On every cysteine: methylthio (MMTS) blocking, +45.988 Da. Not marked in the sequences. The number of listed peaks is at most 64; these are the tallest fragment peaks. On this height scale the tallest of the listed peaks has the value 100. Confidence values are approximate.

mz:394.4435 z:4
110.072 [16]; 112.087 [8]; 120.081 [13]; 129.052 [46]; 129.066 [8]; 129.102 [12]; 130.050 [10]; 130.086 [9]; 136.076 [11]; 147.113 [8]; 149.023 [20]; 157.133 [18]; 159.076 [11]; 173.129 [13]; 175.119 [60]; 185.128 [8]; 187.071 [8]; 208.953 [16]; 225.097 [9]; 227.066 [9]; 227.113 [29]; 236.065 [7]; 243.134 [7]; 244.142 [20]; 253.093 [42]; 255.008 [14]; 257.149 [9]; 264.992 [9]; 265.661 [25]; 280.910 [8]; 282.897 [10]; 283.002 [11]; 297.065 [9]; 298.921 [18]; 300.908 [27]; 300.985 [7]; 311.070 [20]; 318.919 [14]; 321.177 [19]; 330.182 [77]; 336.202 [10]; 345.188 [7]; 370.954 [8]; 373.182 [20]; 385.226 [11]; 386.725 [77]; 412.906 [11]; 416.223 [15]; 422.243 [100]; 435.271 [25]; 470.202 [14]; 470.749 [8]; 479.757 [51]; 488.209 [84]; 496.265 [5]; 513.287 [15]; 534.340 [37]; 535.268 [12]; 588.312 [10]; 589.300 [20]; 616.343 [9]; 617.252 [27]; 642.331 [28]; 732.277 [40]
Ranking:
1. SREDEDALEQARR - 0.99
Modifications: none
Formula: C61H103N23O26
Error: +0.3 ppm
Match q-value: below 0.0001
Measured neutral mass: 1573.745 Da
Fragment matches: 175.119 -> y1, 265.661 -> y4²⁺, 330.182 -> y5²⁺, 386.725 -> y6²⁺, 422.243 -> y7²⁺, 479.757 -> y8²⁺, 244.142 -> b2, 373.182 -> b3, 488.209 -> b4, 617.252 -> b5, 732.277 -> b6, 513.287 -> y4-NH3, 257.149 -> y4-NH3²⁺, 642.331 -> y5-NH3, 321.177 -> y5-H2O²⁺, 470.749 -> y8-H2O²⁺, 535.268 -> y9-H2O²⁺, 227.113 -> b2-NH3, 470.202 -> b4-H2O, 345.188 -> a3, 157.133 -> internal AL-CO, 159.076 -> internal DA-CO, 185.128 -> internal AL, 187.071 -> internal DA, 243.134 -> internal LE, 112.087 -> imm. R-NH3

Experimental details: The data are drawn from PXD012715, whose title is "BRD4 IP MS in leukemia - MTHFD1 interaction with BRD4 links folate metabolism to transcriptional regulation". Taxon: Homo sapiens. Experimental condition: material: nuclear extract of leukemia cells; extract: BRD4 immunopurification, on-bead digest. Protein cleavage by trypsin. Acquisition: HCD on Q Exactive.